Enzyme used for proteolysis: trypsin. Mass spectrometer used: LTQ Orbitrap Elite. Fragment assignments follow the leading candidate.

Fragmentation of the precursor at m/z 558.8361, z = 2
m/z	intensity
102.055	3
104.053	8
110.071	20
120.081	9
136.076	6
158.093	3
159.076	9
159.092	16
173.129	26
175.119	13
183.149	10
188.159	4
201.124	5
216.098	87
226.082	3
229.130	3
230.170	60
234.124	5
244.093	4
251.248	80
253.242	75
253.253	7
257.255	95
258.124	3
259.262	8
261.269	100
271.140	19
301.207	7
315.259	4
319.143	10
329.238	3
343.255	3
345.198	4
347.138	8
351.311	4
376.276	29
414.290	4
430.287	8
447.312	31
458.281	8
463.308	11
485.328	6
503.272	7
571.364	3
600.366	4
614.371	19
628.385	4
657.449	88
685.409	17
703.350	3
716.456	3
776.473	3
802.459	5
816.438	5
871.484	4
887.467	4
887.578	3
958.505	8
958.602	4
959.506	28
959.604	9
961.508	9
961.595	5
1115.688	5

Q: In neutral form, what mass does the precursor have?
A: Computed: 1115.658 Da. Method: (m/z − 1.00728) × 2.

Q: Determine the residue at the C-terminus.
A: Lysine, symbol K.

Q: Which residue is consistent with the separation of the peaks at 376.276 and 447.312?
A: The two peaks differ by 71.036; this matches alanine (A), residue mass 71.037.

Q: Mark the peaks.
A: {"y1 +K[+229.1629]": 376.276, "y2 +A": 447.312, "y4 +PL": 657.449, "y7 +GMI": 958.602, "b2 +TG": 159.076, "b3 +G": 216.098, "b4 +M": 347.138, "y2-NH3": 430.287, "a4": 319.143, "Imm-M": 104.053, "whole tag": 230.170}

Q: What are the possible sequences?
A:
#1 TGGMIPLAK[+229.1629]	very high

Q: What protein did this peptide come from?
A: Putative C1q domain containing protein MgC1q5 (MgC1q5, F0V442), residues 66 to 74; it is shared, with other genes numbering 2.

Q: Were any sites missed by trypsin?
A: None present.

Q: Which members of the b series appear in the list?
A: b2, b3 and b4.

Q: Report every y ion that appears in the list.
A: y1, y2, y4 and y7.